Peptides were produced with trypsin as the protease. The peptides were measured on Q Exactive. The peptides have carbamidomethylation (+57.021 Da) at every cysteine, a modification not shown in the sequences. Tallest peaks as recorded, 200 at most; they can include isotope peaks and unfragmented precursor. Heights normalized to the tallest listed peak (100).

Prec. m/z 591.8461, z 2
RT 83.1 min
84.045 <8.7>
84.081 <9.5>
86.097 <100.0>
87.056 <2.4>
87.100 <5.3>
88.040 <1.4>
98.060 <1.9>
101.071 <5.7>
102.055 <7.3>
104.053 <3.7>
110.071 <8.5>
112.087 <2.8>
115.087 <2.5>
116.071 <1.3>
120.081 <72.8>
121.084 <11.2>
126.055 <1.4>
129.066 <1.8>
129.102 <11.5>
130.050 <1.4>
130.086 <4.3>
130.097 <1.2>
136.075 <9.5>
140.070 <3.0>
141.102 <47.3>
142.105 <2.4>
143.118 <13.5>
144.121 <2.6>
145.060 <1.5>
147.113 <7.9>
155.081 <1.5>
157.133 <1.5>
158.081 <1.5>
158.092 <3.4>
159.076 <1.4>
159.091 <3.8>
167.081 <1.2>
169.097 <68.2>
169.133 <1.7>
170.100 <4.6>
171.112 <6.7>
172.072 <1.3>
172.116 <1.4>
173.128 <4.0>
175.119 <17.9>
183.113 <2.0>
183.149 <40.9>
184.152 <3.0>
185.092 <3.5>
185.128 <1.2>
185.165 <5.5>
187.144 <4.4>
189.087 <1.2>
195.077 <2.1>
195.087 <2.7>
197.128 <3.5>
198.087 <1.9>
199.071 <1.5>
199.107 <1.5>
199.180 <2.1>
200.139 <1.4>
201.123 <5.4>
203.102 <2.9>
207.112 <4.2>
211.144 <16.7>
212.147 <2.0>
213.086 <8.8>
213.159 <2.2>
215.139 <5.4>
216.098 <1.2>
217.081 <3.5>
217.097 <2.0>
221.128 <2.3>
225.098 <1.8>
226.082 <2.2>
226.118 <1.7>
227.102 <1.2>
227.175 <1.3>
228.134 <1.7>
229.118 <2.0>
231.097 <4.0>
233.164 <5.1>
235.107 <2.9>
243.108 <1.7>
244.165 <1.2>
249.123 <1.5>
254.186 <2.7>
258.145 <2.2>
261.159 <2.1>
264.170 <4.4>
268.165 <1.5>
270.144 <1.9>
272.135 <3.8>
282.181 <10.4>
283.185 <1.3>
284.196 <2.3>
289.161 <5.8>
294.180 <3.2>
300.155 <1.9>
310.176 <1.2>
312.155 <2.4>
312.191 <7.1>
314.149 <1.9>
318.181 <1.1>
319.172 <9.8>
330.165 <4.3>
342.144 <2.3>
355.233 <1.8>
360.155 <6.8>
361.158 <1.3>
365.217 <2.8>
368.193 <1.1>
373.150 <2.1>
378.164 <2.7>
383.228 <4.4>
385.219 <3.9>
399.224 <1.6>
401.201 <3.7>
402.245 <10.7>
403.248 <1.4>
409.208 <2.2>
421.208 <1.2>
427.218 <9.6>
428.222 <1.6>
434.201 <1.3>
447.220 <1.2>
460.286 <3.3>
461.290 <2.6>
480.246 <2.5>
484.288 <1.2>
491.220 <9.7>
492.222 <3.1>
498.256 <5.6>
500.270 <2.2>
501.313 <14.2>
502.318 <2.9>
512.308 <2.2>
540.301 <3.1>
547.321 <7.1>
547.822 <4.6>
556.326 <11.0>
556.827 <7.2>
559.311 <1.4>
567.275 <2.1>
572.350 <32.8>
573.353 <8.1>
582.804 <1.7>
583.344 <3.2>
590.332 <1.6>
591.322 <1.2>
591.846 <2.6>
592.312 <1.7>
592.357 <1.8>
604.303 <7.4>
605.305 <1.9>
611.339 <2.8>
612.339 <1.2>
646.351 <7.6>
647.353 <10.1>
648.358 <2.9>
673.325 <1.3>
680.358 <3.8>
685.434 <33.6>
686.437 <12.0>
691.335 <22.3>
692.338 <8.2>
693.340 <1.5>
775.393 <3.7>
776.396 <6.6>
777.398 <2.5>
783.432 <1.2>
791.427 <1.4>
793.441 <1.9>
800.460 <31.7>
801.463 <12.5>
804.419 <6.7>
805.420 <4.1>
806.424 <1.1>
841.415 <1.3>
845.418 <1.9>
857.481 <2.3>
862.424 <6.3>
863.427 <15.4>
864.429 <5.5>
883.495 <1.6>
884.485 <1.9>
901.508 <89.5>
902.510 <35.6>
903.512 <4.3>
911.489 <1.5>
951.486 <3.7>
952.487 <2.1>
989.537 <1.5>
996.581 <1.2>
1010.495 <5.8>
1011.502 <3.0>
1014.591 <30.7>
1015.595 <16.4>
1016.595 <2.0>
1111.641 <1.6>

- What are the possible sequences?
  APITDLAVINR (confidence 0.99)

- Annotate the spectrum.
  86.097 is immonium L/I, 87.056 is immonium N, 87.100 is immonium L/I isotope, 88.040 is immonium D, 112.087 is immonium R-NH3, 141.102 is a2, 142.105 is a2 isotope, 143.118 is internal-AV-CO, 144.121 is internal-AV-CO isotope, 157.133 is internal-LA-CO, 158.092 is y1-NH3, 169.097 is b2, 170.100 is b2 isotope, 171.112 is internal-AV, 172.116 is internal-AV isotope, 175.119 is y1, 183.149 is internal-PI-CO, 184.152 is internal-PI-CO isotope, 185.128 is internal-LA, 185.165 is internal-VI-CO, 187.144 is internal-IT-CO, 189.087 is internal-TD-CO, 197.128 is internal-IT-H2O, 199.071 is internal-TD-H2O, 200.139 is internal-IN-CO, 201.123 is internal-DL-CO, 211.144 is internal-PI, 212.147 is internal-PI isotope, 213.159 is internal-VI, 215.139 is internal-IT, 217.081 is internal-TD, 228.134 is internal-IN, 229.118 is internal-DL, 254.186 is a3, 264.170 is b3-H2O, 272.135 is y2-NH3, 282.181 is b3, 283.185 is b3 isotope, 284.196 is internal-LAV, 289.161 is y2, 294.180 is internal-PIT-H2O, 300.155 is internal-DLA, 312.155 is internal-ITD-H2O, 312.191 is internal-PIT, 330.165 is internal-ITD, 355.233 is a4, 365.217 is b4-H2O, 383.228 is b4, 385.219 is y3-NH3, 399.224 is internal-DLAV, 401.201 is internal-TDLA, 402.245 is y3, 403.248 is y3 isotope, 427.218 is internal-PITD, 428.222 is internal-PITD isotope, 480.246 is b5-H2O, 484.288 is y4-NH3, 498.256 is b5, 501.313 is y4, 502.318 is y4 isotope, 540.301 is internal-PITDL, 547.321 is y10-H2O^2+, 547.822 is y10-H2O^2+ isotope, 556.326 is y10^2+, 556.827 is y10^2+ isotope, 572.350 is y5, 573.353 is y5 isotope, 583.344 is a6, 591.846 is prec^2+, 611.339 is b6, 612.339 is b6 isotope, 685.434 is y6, 686.437 is y6 isotope, 783.432 is y7-NH3, 800.460 is y7, 801.463 is y7 isotope, 883.495 is y8-H2O, 884.485 is y8-NH3, 901.508 is y8, 902.510 is y8 isotope, 903.512 is y8 2nd isotope, 996.581 is y9-H2O, 1014.591 is y9, 1015.595 is y9 isotope, 1016.595 is y9 2nd isotope, 1111.641 is y10

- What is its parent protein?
  DENN domain containing 4C (DENND4C, A0A671YX40), residues 39 to 49.

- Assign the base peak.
  The peak at m/z 86.097 comes from immonium L/I, that is, the immonium ion of leucine or isoleucine.

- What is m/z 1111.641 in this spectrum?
  Ion: y10. m/z: 1111.641. Corresponds to the last 10 residues (PITDLAVINR), charge 1+.